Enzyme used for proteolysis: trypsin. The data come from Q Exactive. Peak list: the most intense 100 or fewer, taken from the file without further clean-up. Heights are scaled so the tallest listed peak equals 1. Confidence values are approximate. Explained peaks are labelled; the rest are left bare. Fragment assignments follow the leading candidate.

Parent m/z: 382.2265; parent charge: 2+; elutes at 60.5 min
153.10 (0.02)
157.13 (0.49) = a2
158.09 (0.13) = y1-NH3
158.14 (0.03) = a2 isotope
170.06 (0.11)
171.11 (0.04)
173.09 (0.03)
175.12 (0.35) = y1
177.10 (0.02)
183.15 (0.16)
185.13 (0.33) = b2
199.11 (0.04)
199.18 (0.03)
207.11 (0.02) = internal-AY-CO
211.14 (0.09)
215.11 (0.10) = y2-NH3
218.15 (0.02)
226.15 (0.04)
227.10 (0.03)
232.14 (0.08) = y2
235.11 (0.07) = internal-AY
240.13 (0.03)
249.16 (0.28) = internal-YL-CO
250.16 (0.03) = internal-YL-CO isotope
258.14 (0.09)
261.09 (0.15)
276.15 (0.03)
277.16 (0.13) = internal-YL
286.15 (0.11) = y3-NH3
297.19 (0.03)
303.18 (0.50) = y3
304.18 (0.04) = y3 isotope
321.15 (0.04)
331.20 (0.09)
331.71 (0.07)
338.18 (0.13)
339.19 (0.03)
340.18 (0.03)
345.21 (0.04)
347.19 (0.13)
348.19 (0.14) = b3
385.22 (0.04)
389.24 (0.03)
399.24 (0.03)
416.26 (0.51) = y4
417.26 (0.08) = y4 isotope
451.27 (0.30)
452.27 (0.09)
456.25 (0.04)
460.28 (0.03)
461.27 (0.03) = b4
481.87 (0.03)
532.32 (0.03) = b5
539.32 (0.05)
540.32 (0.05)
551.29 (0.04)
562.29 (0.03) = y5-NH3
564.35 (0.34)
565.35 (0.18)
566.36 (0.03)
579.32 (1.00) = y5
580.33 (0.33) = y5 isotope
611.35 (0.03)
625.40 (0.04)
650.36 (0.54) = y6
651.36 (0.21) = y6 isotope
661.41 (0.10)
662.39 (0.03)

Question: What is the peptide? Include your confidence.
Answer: LAYLAGR
Est. probability: 98%

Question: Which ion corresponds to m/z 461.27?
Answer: You are looking at b4 at m/z 461.27, which corresponds to the first 4 residues (LAYL), charge 1+.

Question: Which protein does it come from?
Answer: Thiazole synthase (thiG, Q9I6B4), residues 241 to 247.

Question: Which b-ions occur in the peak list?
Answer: b2, b3, b4 and b5.

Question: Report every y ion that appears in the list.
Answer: y1, y2, y3, y4, y5 and y6.